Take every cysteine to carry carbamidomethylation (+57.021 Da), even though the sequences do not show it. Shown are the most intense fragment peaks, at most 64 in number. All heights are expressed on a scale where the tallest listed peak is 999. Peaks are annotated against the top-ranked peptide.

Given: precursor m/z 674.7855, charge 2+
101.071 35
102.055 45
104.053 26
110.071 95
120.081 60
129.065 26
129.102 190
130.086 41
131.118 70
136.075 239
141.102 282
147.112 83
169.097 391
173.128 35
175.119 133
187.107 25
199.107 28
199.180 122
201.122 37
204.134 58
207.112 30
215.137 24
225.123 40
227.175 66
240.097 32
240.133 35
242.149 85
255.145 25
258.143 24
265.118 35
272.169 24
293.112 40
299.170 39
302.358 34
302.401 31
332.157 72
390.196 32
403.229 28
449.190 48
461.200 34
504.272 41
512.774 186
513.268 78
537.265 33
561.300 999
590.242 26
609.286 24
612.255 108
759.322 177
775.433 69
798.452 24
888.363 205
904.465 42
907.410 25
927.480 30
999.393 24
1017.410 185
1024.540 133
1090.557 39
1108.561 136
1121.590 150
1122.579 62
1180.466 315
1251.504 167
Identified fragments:
- 102.055: immonium E
- 120.081: immonium F
- 136.075: immonium Y
- 141.102: a2
- 169.097: b2
- 175.119: y1
- 265.118: internal YE-CO
- 293.112: internal YE
- 332.157: b3
- 449.190: y3
- 461.200: b4
- 590.242: b5
- 612.255: y4
- 759.322: y5
- 888.363: y6
- 999.393: y7-H2O
- 1017.410: y7
- 1180.466: y8
- 1251.504: y9
First choice: PAYEEFYNCR, 0.99
Mods: only the fixed ones
Calculated monoisotopic mass: 1347.5554 Da
Mass error: +0.8 ppm
Explained intensity: 43%
Cleavages seen: 8 of 9
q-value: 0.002
Measured neutral mass: 1347.556 Da
Residues the ladder does not order: N8-C9

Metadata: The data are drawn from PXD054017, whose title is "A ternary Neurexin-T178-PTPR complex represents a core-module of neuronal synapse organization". Species in the dataset: Mus musculus and Rattus norvegicus. Recorded for this sample: material: brain membrane fraction; treatment: none (input membranes); method: Q Exactive HF-X, HCD top25. Protease used: trypsin. Frag. method: HCD.